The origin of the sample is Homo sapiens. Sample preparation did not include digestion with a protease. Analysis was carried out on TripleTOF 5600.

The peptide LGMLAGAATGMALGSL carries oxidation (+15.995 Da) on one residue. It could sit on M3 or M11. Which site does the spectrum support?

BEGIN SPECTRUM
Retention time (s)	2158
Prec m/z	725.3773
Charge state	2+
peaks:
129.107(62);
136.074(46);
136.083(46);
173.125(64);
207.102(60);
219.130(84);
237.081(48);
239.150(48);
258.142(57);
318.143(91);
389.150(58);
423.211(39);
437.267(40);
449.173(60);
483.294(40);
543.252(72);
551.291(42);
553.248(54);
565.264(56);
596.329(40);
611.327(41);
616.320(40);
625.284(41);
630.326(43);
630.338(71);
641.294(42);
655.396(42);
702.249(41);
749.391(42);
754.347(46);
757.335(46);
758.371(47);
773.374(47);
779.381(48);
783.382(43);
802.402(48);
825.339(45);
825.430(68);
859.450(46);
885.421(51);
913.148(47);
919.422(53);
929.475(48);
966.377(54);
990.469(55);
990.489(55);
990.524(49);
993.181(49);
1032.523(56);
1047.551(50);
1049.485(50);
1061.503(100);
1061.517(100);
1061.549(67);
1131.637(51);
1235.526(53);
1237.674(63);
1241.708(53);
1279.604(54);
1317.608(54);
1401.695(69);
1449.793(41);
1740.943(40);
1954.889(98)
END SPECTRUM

So it is M3: LGM(ox)LAGAATGMALGSL. It is M3, and not M11, that fits b3 at 318.143, b9 at 802.402 and b10 at 859.450.

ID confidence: 0.99
Interpreted peaks: 219.130 y2; 258.142 y3-H2O; 318.143 b3; 630.326 b7; 749.391 y8; 802.402 b9; 859.450 b10; 990.469 b11; 1061.517 b12; 1279.604 y14